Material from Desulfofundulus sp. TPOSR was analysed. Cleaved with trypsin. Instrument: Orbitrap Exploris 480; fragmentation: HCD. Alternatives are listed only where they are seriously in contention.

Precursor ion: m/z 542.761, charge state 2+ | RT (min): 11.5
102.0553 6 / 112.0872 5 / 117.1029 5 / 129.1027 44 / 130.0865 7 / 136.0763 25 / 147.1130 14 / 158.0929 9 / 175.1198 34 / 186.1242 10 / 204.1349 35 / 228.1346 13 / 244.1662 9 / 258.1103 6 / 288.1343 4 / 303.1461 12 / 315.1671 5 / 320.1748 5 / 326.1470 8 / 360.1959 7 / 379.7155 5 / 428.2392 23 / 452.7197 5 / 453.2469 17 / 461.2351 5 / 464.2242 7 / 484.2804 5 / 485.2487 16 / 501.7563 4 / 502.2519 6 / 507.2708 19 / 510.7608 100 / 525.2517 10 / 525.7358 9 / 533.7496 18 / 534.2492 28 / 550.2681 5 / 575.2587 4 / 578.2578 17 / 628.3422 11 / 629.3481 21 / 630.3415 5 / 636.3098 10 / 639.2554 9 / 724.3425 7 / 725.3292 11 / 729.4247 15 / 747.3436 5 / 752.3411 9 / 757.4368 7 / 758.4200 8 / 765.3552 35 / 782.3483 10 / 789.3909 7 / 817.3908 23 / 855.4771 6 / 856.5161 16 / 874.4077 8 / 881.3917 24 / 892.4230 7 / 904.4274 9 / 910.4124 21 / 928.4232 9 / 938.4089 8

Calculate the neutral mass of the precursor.
1083.507 Da, found by subtracting 1.00728 from the m/z and multiplying the difference by 2.

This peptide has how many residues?
8 residues long.

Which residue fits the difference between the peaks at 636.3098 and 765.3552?
The gap equals 129.0454 and corresponds to glutamate (E), which has a residue mass of 129.0426.

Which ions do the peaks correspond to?
175.12	y1
360.20	y3
507.27	y4
636.31	y5
765.36	y6
461.24	y7^2
320.17	b2
578.26	b4
725.33	b5
782.35	b6
910.41	b7
158.09	y1-NH3
747.34	y6-H2O
904.43	y7-NH3
452.72	y7-NH3^2
303.15	b2-NH3
550.27	a4
533.75	p-H2O^2
534.25	p-NH3^2
102.06	immonium E
112.09	immonium R-NH3
136.08	immonium Y

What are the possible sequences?
1) YREEFGQR	90%

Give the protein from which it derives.
Transcriptional regulator, PadR family (SAMN02745219_02394, A0A1M6IQ05, Desulfofundulus thermosubterraneus), residues 122 to 129.

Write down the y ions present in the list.
y1, y3, y4, y5, y6 and y7.